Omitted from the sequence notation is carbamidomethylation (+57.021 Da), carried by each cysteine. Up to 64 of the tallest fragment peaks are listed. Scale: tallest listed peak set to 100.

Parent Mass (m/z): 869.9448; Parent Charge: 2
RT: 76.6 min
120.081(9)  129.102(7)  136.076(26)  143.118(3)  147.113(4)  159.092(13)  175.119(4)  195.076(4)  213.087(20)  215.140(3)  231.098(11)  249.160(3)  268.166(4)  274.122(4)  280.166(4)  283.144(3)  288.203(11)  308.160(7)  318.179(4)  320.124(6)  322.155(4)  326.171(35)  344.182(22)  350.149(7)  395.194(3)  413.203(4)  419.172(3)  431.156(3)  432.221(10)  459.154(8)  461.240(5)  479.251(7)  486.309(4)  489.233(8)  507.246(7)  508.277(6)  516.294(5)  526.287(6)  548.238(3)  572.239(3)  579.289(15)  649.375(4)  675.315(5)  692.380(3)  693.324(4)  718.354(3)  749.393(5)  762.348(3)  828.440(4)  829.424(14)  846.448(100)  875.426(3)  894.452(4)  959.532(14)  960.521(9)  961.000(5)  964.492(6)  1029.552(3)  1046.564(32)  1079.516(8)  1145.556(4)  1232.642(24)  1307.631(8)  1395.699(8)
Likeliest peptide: ETLYWSLPGIFNGNK - very strong, 99%
Molecular formula: C82H119N19O23
Calculated monoisotopic mass: 1737.8726 Da
Mass error: +1.4 ppm
Intensity explained: 73%
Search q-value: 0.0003
From protein: Basement membrane-specific heparan sulfate proteoglycan core protein (PSYICH_LOCUS13547, A0A9P0D2X8)
Position in protein: 2229-2243
Protein's organism: Psylliodes chrysocephalus
Order not shown by the fragments: E1-T2, G13-N14
Marked peaks: 120.081 immonium F; 129.102 y1-H2O+; 136.076 immonium Y; 147.113 y1+; 159.092 immonium W; 213.087 b2-H2O+; 215.140 int. TL; 231.098 b2+; 268.166 int. LPG; 318.179 y3+; 322.155 int. YW-CO; 326.171 b3-H2O+; 344.182 b3+; 350.149 int. YW; 432.221 y4+; 479.251 a4+; 489.233 b4-H2O+; 507.246 b4+; 579.289 y5+; 675.315 b5-H2O+; 692.380 y6+; 693.324 b5+; 749.393 y7+; 762.348 b6-H2O+; 829.424 y8-NH3+; 846.448 y8+; 875.426 b7-H2O+; 959.532 y9+; 1046.564 y10+; 1232.642 y11+; 1395.699 y12+

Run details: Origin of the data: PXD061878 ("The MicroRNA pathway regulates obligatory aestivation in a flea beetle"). The material is from Psylliodes chrysocephalus. Experimental condition: material: whole body, adult females (pool of 4). Protease for the digest: trypsin. Peptides were fragmented with HCD and the spectra were recorded on Q Exactive.